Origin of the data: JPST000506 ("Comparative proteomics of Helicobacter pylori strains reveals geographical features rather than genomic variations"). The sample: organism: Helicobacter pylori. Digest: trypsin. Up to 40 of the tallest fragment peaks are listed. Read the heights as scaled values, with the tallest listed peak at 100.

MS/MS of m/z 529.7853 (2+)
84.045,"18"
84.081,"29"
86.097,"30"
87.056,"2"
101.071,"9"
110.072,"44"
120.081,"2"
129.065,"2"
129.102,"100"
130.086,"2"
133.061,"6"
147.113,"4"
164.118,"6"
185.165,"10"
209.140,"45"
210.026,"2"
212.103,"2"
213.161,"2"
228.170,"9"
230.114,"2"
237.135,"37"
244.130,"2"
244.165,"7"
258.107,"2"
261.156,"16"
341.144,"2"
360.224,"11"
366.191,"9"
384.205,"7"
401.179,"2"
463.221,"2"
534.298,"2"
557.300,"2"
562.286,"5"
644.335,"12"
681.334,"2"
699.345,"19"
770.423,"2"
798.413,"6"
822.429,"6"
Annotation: Imm-K-NH3 84.081, Imm-L/I 86.097, Imm-N 87.056, Imm-H 110.072, Imm-F 120.081, y1 133.061, a2 209.140, VK internal 228.170, b2 237.135, y2-NH3 244.130, y2 261.156, y3 360.224, b3-H2O 366.191, b3 384.205, FLSD internal 463.221, y5 562.286, b6-H2O 681.334, b6 699.345, a7 770.423, b7 798.413, y7 822.429
Best candidate: HVFLSDVKN, 0.99
Modified residues: none | Monoisotopic mass: 1057.5556 Da | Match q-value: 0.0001